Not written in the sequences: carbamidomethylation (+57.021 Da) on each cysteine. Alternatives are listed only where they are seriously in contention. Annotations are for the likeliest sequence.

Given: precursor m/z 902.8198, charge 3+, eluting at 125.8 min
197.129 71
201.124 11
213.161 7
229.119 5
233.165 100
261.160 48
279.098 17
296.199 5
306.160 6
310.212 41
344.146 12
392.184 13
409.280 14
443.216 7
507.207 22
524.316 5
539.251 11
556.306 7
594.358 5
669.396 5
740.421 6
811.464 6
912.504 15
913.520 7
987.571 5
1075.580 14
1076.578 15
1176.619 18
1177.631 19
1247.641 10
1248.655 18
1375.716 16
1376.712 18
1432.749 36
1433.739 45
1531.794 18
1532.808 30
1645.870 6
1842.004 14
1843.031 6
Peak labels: [(306.160, "y2 +MR"), (556.306, "y4 +HL"), (669.396, "y5 +L"), (740.421, "y6 +A"), (811.464, "y7 +A"), (912.504, "y8 +T"), (1075.580, "y9 +Y"), (1176.619, "y10 +T"), (1247.641, "y11 +A"), (1375.716, "y13 +GA"), (1432.749, "y14 +G"), (1531.794, "y15 +V"), (261.160, "b2 +FI"), (539.251, "b4 +YD"), (233.165, "a2"), (197.129, "internal VP"), (201.124, "internal DL-CO"), (213.161, "internal VI"), (229.119, "internal DL"), (279.098, "internal YD"), (296.199, "internal VPV"), (310.212, "internal PVI"), (344.146, "internal DLD"), (392.184, "internal IYD"), (409.280, "internal VPVI"), (443.216, "internal DLDV"), (507.207, "internal YDLD"), (1076.578, "y9 isotope"), (1177.631, "y10 isotope"), (1376.712, "y13 isotope"), (1532.808, "y15 isotope")]
Best match: FIYDLDVPVIVGGAATYTAALHLMR
Est. probability: 99%
Calculated mass: 2705.4251 Da | Intensity explained: 85% | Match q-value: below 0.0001 | Measured neutral mass: 2705.438 Da | Order taken from the database: F1-I2, Y3-D4, L5-I10, G13-A14, H22-L23, M24-R25

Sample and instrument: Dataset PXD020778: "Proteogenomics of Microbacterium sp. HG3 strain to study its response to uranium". This one is from Microbacterium sp. Sample conditions: strain: HG3. The peptides result from digestion with trypsin. The spectra were recorded on Q Exactive HF.